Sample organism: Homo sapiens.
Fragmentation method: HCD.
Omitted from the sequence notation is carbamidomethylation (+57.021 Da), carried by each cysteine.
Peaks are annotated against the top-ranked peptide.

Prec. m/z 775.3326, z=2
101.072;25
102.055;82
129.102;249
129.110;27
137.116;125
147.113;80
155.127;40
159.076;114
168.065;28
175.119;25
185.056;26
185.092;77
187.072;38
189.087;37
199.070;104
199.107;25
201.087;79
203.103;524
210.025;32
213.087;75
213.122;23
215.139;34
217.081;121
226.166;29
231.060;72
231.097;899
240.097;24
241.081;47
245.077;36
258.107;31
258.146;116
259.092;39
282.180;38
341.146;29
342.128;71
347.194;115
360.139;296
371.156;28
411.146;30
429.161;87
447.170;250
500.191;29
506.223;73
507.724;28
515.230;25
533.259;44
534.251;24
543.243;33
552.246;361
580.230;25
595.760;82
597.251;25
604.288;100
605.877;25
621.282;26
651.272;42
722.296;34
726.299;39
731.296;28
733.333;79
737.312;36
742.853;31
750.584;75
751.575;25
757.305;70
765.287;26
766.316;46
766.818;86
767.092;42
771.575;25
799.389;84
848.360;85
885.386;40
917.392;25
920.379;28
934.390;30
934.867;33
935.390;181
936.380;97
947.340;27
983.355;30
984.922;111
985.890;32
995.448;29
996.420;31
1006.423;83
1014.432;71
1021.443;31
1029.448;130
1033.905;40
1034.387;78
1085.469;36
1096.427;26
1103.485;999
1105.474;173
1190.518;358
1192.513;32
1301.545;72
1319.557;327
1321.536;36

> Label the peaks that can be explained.
347.194 -> y3 +KEA; 533.259 -> y5 +GE; 604.288 -> y6 +A; 733.333 -> y7 +E; 848.360 -> y8 +D; 935.390 -> y9 +S; 1006.423 -> y10 +A; 1103.485 -> y11 +P; 552.246 -> y11^2; 1190.518 -> y12 +S; 595.760 -> y12^2; 1319.557 -> y13 +E; 231.097 -> b2 +TE; 360.139 -> b3 +E; 447.170 -> b4 +S; 201.087 -> y2-H2O; 917.392 -> y9-H2O; 1085.469 -> y11-H2O; 543.243 -> y11-H2O^2; 1301.545 -> y13-H2O; 651.272 -> y13-H2O^2; 213.087 -> b2-H2O; 342.128 -> b3-H2O; 429.161 -> b4-H2O; 597.251 -> b6-H2O; 722.296 -> b14-NH3^2; 203.103 -> a2; 766.316 -> precursor-H2O^2; 766.818 -> precursor-NH3^2; 159.076 -> int(AS); 185.092 -> int(SP); 187.072 -> int(GE); 189.087 -> int(ES-CO); 199.070 -> int(ES-H2O); 217.081 -> int(ES); 240.097 -> int(EAG-H2O); 241.081 -> int(EE-H2O); 245.077 -> int(DE); 258.107 -> int(EAG); 258.146 -> int(EK); 259.092 -> int(EE); 371.156 -> int(PASD); 102.055 -> Imm-E

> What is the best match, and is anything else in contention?
TEESPASDEAGEKEA
P(correct): 99%

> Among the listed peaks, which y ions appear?
y3, y5, y6, y7, y8, y9, y10, y11, y12 and y13.

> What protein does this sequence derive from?
Non-histone chromosomal protein HMG-14 (HMGN1, P05114), residues 83 to 97.

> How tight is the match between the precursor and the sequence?
Referenced to the computed m/z of 775.3286, the error is +5.1 ppm.